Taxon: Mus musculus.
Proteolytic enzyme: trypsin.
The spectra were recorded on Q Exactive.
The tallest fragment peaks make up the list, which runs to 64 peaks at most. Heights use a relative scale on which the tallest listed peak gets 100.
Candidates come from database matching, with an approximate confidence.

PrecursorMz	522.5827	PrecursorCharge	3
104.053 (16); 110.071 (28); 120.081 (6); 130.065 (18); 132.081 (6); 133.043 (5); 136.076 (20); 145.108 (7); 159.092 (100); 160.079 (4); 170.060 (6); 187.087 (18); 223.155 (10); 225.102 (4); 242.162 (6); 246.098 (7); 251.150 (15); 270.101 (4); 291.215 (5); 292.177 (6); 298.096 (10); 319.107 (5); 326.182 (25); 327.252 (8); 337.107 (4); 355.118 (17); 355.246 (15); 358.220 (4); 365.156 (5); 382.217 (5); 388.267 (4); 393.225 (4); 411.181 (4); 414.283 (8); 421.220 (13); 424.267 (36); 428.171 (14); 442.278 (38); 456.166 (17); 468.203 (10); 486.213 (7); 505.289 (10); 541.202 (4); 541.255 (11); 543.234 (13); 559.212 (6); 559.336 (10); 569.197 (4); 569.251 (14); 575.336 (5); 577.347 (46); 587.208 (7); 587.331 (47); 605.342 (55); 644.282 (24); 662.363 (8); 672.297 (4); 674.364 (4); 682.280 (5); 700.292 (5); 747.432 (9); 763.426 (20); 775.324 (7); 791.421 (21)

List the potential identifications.
(itraq4)-PLSYWMTGC(cam)HLG (confidence 0.99)

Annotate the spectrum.
y3	326.182
y4	486.213
y5	543.234
y6	644.282
y7	775.324
b1	242.162
b2	355.246
b3	442.278
b4	605.342
b5	791.421
y4-H2O	468.203
b3-H2O	424.267
b4-H2O	587.331
a2	327.252
a3	414.283
a4	577.347
a5	763.426
int HL-CO	223.155
int HL	251.150
int C(cam)H-CO	270.101
int C(cam)H	298.096
int TGC(cam)	319.107
int GC(cam)H	355.118
int C(cam)HL	411.181
int TGC(cam)H	456.166
M immonium	104.053
H immonium	110.071
C(cam) immonium	133.043
Y immonium	136.076
W immonium	159.092
whole tag	145.108

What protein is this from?
Lysozyme-like protein 6 (Lyzl6, Q9DA11), residues 137 to 148.

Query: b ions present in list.
b1, b2, b3, b4 and b5.

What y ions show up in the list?
y3, y4, y5, y6 and y7.

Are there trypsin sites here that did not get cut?
There are none.